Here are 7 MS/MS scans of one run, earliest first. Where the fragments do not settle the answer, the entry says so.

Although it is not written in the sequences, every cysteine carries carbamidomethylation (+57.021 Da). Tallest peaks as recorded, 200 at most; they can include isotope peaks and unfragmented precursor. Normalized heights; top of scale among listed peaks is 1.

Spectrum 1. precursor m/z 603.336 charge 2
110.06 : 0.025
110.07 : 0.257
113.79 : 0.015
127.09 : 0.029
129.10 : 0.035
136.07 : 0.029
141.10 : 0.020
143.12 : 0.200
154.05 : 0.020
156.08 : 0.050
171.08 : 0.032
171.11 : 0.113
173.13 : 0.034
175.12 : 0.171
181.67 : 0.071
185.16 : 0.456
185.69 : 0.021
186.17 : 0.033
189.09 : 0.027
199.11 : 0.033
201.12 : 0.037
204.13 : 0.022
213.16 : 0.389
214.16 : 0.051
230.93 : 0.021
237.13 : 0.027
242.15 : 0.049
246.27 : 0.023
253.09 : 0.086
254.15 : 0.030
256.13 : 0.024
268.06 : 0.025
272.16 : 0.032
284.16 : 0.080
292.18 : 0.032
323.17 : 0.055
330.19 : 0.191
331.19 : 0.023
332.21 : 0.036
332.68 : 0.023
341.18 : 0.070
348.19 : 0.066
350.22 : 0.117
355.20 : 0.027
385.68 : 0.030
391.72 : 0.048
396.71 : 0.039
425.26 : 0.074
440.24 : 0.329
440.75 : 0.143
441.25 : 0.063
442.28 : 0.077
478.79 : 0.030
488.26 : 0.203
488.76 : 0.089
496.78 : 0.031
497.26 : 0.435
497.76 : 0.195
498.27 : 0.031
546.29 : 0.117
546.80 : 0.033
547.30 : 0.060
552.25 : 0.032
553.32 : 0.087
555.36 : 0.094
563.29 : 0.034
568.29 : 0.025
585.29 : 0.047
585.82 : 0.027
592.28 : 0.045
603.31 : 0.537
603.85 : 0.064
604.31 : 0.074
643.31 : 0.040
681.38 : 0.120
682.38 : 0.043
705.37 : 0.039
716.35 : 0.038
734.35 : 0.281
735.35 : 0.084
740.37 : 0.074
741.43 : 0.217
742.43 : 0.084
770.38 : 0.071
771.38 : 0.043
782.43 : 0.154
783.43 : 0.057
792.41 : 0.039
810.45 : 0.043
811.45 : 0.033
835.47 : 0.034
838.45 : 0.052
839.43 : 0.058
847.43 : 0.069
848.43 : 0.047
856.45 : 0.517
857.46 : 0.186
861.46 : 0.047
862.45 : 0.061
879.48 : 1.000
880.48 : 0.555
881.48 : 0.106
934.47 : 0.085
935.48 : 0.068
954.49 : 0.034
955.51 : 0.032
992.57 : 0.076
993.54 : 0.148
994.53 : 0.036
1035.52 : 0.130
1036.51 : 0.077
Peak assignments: 856.45 is y8 | 185.16 is a2 | 497.26 is y9 2+ | 213.16 is b2 | 110.07 is imm(H) | 741.43 is y7 | 488.26 is y9-H2O 2+ | 497.76 is y9 2+ isotope | 857.46 is y8 isotope | 175.12 is y1 | 350.22 is b3 | 555.36 is y5 | 488.76 is y9-H2O 2+ isotope | 742.43 is y7 isotope | 442.28 is y4 | 425.26 is y4-NH3 | 839.43 is y8-NH3 | 838.45 is y8-H2O | 214.16 is b2 isotope | 861.46 is b8 | 332.21 is b3-H2O | 186.17 is a2 isotope | 546.80 is y10 2+
Shortlist:
- LVHN[Deamidated]GELPAVR | very strong, 99%
Calculated mass: 1204.6564 Da
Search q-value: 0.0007

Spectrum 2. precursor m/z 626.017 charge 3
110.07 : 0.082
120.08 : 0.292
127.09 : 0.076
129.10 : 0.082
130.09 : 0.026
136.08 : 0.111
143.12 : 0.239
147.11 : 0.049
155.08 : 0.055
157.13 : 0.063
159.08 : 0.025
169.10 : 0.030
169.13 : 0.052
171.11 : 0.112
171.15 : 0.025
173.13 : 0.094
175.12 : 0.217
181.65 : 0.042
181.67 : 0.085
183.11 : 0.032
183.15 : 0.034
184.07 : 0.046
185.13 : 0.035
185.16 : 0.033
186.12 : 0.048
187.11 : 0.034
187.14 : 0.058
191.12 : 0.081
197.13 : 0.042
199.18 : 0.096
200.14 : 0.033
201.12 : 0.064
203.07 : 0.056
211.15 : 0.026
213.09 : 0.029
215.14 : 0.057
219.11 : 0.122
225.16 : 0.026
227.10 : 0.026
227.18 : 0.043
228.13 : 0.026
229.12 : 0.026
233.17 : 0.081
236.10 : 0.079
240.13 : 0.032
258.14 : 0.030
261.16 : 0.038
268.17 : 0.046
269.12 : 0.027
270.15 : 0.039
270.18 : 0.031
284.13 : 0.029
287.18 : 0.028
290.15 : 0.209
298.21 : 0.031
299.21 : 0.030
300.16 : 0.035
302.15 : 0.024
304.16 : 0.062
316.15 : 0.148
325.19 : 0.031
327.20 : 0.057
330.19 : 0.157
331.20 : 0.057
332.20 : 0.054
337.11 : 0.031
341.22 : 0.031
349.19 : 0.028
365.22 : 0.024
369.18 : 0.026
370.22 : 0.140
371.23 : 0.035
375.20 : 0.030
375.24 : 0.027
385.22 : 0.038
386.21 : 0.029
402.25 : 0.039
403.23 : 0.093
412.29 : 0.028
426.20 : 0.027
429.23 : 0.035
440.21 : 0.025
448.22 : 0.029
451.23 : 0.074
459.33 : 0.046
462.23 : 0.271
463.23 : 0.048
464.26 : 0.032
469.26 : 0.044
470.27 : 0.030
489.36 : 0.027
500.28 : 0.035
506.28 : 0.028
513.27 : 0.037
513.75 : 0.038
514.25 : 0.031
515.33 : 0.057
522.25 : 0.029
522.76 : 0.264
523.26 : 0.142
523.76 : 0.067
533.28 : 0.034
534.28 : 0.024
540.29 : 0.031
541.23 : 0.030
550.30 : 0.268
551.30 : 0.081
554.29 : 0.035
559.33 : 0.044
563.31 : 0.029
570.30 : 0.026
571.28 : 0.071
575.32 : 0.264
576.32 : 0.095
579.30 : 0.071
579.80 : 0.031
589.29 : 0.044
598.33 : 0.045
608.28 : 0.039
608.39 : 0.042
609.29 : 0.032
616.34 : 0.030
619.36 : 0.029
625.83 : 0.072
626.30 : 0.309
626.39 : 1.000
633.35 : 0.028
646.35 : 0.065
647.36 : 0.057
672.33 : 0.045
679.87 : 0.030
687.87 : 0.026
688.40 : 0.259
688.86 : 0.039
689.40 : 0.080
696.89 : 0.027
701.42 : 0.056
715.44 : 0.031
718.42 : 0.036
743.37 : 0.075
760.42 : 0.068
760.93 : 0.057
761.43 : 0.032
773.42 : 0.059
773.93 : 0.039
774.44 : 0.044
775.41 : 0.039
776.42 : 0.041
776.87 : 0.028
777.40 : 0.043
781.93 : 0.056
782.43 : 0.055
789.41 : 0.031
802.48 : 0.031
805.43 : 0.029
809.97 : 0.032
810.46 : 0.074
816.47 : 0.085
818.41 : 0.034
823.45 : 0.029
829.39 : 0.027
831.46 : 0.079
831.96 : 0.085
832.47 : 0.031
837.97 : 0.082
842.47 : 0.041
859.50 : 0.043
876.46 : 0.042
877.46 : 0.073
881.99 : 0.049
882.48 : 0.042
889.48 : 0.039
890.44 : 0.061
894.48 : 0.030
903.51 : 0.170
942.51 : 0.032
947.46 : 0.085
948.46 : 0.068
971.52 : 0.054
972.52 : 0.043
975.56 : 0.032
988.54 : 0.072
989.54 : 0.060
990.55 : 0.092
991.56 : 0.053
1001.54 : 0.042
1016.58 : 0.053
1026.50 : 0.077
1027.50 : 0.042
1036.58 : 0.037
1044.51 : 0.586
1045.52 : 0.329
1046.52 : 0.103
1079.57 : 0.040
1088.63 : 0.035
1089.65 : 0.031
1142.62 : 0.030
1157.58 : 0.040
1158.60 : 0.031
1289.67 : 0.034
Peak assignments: none made
Shortlist: no reliable match

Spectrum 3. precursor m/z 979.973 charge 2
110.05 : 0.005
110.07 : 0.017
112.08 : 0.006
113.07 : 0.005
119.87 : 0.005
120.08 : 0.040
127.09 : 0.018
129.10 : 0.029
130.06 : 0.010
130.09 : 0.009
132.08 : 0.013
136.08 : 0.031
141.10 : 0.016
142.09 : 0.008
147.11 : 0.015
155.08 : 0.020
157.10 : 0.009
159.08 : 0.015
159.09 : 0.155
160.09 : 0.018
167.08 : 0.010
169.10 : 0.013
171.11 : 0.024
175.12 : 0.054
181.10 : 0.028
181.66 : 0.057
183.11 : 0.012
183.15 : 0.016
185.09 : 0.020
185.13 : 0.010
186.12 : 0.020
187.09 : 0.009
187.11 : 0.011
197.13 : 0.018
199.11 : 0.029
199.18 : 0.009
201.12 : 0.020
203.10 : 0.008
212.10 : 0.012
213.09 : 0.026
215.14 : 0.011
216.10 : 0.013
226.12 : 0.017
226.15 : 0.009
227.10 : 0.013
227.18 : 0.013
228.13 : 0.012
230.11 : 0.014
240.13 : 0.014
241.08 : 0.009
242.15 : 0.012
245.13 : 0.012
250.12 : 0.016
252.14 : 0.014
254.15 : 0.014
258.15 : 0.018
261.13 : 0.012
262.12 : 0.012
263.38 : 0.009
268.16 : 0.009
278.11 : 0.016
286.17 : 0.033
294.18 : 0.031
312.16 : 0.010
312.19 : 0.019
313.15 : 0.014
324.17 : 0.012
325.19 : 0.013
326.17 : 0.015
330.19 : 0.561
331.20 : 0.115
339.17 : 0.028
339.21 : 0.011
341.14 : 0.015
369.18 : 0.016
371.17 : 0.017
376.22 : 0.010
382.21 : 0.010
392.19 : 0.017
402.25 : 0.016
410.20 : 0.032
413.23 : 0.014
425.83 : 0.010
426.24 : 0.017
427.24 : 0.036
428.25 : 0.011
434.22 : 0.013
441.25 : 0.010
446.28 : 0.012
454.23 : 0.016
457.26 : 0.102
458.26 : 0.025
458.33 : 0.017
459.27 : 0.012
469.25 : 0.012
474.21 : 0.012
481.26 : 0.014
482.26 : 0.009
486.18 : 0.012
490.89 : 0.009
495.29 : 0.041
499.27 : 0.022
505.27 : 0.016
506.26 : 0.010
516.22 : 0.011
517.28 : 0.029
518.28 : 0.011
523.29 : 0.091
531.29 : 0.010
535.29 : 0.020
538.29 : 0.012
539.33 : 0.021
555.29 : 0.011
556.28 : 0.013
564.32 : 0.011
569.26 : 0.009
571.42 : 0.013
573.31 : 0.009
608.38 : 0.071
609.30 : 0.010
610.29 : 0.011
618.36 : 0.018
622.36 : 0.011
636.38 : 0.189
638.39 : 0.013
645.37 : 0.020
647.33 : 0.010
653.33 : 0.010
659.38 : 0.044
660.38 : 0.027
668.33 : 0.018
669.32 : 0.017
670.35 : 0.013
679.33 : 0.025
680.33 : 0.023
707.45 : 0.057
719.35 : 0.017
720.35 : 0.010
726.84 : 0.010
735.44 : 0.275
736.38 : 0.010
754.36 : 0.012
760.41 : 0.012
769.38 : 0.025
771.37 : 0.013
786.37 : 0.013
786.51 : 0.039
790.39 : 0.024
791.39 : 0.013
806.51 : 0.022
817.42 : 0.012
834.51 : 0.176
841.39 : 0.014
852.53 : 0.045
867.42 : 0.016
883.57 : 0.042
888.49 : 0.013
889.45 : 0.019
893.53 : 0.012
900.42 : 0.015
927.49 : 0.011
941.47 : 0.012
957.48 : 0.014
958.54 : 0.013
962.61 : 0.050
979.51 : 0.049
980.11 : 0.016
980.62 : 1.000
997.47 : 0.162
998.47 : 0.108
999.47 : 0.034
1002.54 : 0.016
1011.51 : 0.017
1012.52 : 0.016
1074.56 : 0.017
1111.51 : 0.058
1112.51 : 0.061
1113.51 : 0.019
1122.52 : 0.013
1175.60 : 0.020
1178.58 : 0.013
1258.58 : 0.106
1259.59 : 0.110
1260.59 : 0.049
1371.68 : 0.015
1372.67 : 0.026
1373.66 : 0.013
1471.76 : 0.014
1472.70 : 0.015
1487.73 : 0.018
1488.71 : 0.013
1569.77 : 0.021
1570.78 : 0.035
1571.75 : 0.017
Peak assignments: 997.47 is y9 | 159.09 is imm(W) | 1259.59 is y11 isotope | 998.47 is y9 isotope | 1258.58 is y11 | 1112.51 is y10 isotope | 1111.51 is y10 | 175.12 is y1 | 1260.59 is y11 2nd isotope | 120.08 is imm(F) | 1570.78 is y14 isotope | 999.47 is y9 2nd isotope | 136.08 is imm(Y) | 769.38 is y7 | 1569.77 is y14 | 185.09 is b2-H2O | 1113.51 is y10 2nd isotope | 668.33 is y6 | 160.09 is imm(W) isotope | 371.17 is b3-H2O | 505.27 is y5 | 900.42 is y8 | 1472.70 is y13 | 1371.68 is y12 | 434.22 is y4 | 203.10 is b2
Shortlist:
- TTWPTIFNPMTYAGMAR as its M+1 isotope | very strong, 99%
Calculated mass: 1956.9226 Da
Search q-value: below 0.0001

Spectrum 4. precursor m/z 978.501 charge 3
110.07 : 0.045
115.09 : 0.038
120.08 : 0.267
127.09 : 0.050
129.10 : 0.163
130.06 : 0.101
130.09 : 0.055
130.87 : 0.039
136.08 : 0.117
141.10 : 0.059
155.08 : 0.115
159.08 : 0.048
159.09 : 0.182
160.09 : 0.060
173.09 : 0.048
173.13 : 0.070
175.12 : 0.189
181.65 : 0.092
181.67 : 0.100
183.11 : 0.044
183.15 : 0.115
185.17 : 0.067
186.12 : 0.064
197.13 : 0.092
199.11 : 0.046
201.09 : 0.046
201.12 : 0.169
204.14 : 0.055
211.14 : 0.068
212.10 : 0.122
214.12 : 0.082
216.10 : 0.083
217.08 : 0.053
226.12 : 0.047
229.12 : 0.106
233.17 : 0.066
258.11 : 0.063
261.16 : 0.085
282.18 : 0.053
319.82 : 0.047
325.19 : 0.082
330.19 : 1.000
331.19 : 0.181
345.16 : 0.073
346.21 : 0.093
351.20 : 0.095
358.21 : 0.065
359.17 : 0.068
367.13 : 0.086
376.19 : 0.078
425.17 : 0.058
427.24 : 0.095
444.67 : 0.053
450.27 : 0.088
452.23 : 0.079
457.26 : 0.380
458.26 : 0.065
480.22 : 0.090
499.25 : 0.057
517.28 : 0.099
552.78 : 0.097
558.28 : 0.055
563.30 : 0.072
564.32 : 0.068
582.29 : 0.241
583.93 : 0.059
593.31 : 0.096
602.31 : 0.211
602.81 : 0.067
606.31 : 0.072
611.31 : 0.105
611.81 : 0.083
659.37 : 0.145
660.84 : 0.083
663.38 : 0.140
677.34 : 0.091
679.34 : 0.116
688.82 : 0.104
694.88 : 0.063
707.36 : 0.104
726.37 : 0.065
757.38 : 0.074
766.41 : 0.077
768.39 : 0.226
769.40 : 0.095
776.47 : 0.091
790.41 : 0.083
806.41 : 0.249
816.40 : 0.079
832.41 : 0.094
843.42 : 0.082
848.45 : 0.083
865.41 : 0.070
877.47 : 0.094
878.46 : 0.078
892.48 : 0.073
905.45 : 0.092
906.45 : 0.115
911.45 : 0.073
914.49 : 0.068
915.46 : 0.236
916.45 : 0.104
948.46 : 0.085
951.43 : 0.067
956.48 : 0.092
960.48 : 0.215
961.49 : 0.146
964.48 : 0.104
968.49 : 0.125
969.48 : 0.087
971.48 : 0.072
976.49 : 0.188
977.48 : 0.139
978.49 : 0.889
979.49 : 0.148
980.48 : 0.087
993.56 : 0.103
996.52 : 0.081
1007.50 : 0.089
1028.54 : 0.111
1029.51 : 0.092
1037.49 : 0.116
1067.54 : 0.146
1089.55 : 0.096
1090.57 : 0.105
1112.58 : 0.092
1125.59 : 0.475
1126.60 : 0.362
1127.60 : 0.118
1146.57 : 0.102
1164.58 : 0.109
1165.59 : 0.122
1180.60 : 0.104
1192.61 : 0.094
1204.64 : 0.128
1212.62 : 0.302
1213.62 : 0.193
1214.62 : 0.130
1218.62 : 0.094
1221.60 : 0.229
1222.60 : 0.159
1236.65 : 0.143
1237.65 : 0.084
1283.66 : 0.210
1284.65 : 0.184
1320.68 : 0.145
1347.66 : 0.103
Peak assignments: 1125.59 is y10 | 1126.60 is y10 isotope | 1212.62 is y11 | 120.08 is imm(F) | 806.41 is b8 | 582.29 is y5 | 915.46 is y8 | 1221.60 is b12 | 768.39 is y7 | 960.48 is b10-H2O | 1283.66 is y12 | 1213.62 is y11 isotope | 159.09 is imm(W) | 129.10 is y1-H2O | 1222.60 is b12 isotope | 961.49 is b10-H2O isotope | 1320.68 is b13 | 1214.62 is y11 2nd isotope | 1165.59 is b11 isotope | 1127.60 is y10 2nd isotope | 136.08 is imm(Y) | 1028.54 is y9 | 1164.58 is b11 | 611.31 is b12 2+ | 707.36 is b7 | 1146.57 is b11-H2O | 593.31 is b6 | 769.40 is y7 isotope | 877.47 is b9 | 1218.62 is y23-NH3 2+ | 480.22 is b5 | 969.48 is y18-NH3 2+ | 367.13 is b4 | 660.84 is b13 2+ | 611.81 is b12 2+ isotope | 816.40 is b16-H2O 2+ | 452.23 is a5 | 376.19 is y7-NH3 2+ | 345.16 is internal TWG | 563.30 is y10 2+ | 359.17 is internal ATW | 358.21 is internal PLF | 130.09 is y1-NH3 | 110.07 is imm(H)
Shortlist:
- GDGHIINVATWGVLSEASPLFSVYNASK as its M+1 isotope | very strong, 99%
Calculated mass: 2931.4767 Da
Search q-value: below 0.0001

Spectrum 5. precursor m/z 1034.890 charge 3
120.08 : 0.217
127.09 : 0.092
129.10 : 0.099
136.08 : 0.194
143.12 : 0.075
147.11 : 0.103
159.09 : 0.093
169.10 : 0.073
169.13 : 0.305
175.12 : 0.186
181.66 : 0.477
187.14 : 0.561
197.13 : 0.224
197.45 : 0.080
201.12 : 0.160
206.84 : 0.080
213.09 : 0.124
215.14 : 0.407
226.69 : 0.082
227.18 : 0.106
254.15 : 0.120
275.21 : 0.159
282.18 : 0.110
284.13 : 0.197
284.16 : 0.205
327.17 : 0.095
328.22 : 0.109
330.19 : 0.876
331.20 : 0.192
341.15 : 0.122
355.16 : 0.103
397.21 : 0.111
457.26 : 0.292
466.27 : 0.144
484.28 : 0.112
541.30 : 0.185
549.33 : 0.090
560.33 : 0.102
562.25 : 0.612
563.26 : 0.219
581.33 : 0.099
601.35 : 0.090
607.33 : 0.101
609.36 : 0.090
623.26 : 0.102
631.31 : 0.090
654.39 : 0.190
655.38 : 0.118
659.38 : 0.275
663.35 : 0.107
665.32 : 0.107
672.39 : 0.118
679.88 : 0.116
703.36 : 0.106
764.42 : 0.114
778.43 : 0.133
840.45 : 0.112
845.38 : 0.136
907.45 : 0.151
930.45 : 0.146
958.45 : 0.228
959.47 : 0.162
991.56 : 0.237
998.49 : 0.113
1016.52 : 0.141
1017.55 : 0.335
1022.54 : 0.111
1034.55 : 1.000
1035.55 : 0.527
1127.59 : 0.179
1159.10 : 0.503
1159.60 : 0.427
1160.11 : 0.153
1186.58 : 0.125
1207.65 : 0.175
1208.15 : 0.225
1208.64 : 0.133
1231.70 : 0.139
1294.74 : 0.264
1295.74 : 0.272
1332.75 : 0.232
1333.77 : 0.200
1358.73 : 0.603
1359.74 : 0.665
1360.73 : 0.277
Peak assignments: 1359.74 is y12 isotope | 562.25 is internal PVSYD | 1358.73 is y12 | 187.14 is a2 | 215.14 is b2 | 1360.73 is y12 2nd isotope | 1295.74 is y12-CH4SO isotope | 1294.74 is y12-CH4SO | 197.13 is b2-H2O | 563.26 is internal PVSYD isotope | 284.16 is internal PVS | 284.13 is internal PDA | 136.08 is imm(Y) | 654.39 is b7-H2O | 275.21 is y2 | 907.45 is y8 | 1231.70 is b12 | 672.39 is b7 | 679.88 is y12 2+ | 484.28 is b5-H2O | 397.21 is internal PDAL | 282.18 is internal ALP | 328.22 is b3 | 665.32 is y6 | 147.11 is y1 | 581.33 is internal PQLLE | 129.10 is y1-H2O
Shortlist:
- TILSSLGLPVSYDPDALPQLLEIM[Oxidation]AGDKK as its M+2 isotope | strong, 90%
Calculated mass: 3099.6414 Da
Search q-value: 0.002

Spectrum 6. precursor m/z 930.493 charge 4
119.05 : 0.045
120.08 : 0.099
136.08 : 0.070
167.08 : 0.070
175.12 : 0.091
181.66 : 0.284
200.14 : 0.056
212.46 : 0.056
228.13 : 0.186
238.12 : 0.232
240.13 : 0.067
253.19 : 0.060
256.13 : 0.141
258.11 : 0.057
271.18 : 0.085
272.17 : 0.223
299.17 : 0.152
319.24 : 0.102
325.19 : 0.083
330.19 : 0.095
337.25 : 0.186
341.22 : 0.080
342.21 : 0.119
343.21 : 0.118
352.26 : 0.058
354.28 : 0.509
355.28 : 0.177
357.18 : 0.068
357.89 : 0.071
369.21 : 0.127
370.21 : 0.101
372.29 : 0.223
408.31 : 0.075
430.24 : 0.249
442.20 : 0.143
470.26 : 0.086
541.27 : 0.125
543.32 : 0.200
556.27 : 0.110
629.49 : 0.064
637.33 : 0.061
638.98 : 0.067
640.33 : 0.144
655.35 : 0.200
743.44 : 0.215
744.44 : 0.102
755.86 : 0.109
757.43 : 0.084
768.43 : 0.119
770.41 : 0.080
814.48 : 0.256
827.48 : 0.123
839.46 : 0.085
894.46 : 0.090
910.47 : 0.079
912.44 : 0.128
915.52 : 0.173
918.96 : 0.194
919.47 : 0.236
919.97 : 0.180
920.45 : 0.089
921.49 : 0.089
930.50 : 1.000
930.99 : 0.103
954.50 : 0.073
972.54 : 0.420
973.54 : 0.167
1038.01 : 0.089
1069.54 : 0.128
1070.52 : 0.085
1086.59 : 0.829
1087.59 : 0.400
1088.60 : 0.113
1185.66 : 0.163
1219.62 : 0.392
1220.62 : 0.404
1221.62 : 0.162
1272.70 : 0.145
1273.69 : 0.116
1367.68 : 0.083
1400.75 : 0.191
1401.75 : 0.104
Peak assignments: 1086.59 is y11 | 972.54 is y10 | 1087.59 is y11 isotope | 814.48 is y8 | 430.24 is y4 | 919.47 is b19 2+ isotope | 238.12 is internal PSA-H2O | 272.17 is y2 | 743.44 is y7 | 543.32 is y5 | 655.35 is b8 | 918.96 is b19 2+ | 1400.75 is y15 | 228.13 is b3 | 919.97 is b19 2+ 2nd isotope | 915.52 is y9 | 973.54 is y10 isotope | 1185.66 is y12 | 299.17 is b4 | 1272.70 is y13 | 256.13 is internal PSA | 369.21 is internal PSAL | 768.43 is b9 | 342.21 is a5 | 343.21 is y3 | 1088.60 is y11 2nd isotope | 556.27 is b7 | 1401.75 is y15 isotope | 744.44 is y7 isotope | 370.21 is b5 | 175.12 is y1 | 271.18 is a4 | 839.46 is b10 | 757.43 is y16 2+ | 357.18 is internal AADV | 637.33 is b8-H2O | 200.14 is a3
Shortlist:
- AGVAAADVLAADLMTHDLTPSALIGASVNGTASLLSAPR as its M+1 isotope | very strong, 99%
Calculated mass: 3716.9407 Da
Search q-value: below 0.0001

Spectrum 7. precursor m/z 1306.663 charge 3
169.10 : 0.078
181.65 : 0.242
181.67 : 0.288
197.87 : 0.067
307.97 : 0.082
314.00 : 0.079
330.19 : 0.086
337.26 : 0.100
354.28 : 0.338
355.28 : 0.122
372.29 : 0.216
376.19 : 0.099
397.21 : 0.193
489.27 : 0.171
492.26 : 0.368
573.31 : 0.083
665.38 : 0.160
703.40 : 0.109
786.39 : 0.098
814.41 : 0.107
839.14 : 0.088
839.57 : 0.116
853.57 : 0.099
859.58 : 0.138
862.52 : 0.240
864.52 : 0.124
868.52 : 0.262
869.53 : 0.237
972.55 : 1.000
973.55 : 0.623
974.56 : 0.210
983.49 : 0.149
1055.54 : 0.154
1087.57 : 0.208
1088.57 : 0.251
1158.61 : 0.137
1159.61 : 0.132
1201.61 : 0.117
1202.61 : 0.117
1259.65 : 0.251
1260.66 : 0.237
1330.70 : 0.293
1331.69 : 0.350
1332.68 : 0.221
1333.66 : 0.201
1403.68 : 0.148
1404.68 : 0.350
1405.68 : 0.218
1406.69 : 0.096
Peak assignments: 972.55 is y9 | 973.55 is y9 isotope | 1404.68 is b14 isotope | 1330.70 is y13 | 1259.65 is y12 | 1088.57 is y10 isotope | 1260.66 is y12 isotope | 1405.68 is b14 2nd isotope | 974.56 is y9 2nd isotope | 1087.57 is y10 | 489.27 is y4 | 1403.68 is b14 | 1158.61 is y11 | 1159.61 is y11 isotope | 1201.61 is b12 | 1202.61 is b12 isotope | 703.40 is y6 | 376.19 is y3 | 786.39 is b16 2+ | 1406.69 is b14 3rd isotope
Shortlist:
- ALGVAGAFHTEFMAPALDGFAAAAANIATADPTATLLSNR as its M+2 isotope | strong, 90%
Calculated mass: 3914.9625 Da
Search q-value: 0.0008

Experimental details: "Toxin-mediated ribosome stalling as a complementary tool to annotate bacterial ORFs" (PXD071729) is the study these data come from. Sample from Mycobacterium tuberculosis H37Rv. Proteins were digested with trypsin. Data were collected on Orbitrap Eclipse.